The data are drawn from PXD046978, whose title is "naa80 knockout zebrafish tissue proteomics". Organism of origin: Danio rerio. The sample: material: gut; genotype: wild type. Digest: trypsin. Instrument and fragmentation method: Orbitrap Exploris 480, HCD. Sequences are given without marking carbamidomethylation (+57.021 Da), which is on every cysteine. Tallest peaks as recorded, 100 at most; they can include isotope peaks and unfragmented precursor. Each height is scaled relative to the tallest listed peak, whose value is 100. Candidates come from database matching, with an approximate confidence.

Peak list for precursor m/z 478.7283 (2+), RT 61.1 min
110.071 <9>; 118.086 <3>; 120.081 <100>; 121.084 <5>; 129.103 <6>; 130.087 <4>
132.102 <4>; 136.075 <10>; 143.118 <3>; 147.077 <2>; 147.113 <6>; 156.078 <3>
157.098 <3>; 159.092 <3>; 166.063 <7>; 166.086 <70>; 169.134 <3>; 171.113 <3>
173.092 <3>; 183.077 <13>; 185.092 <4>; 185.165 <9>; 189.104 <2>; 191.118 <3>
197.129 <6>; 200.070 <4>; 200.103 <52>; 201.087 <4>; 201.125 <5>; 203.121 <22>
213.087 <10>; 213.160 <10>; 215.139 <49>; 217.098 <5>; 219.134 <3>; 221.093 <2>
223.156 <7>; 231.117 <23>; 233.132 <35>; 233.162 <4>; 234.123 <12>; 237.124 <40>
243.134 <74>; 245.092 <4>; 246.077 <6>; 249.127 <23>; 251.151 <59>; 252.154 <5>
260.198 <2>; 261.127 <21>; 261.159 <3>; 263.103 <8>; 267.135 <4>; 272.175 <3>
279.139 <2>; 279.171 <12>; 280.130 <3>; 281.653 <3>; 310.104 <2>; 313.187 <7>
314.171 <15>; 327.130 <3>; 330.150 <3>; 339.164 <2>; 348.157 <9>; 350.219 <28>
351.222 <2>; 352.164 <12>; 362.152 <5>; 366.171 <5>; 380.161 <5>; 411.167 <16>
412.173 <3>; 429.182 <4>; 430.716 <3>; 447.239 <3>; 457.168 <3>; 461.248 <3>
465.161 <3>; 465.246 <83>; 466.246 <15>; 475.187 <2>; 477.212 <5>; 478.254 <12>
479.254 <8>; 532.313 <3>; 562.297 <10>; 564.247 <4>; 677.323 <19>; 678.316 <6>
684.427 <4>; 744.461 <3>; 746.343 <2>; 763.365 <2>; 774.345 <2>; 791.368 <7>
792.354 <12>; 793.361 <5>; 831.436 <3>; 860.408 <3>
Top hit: LHVDPDNF
Probability correct: 0.98
Could also be: none
Modified residues: none
Elemental formula: C43H61N11O14
Calculated monoisotopic mass: 955.4399 Da
Matched intensity: 40%
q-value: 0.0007
Precursor neutral mass: 955.442 Da
Ion assignments: 120.081 (imm. F); 465.246 (b4); 166.086 (y1); 251.151 (b2); 350.219 (b3); 677.323 (b6); 466.246 (b4 iso1); 352.164 (HVD internal); 562.297 (b5); 110.071 (imm. H); 263.103 (y2-NH3); 223.156 (a2); 791.368 (b7); 252.154 (b2 iso1); 121.084 (imm. F iso1); 280.130 (y2); 281.653 (b5++); 447.239 (b4-H2O); 327.130 (PDN internal); 339.164 (b6++); 774.345 (b7-NH3); 475.187 (y4-NH3); 351.222 (b3 iso1)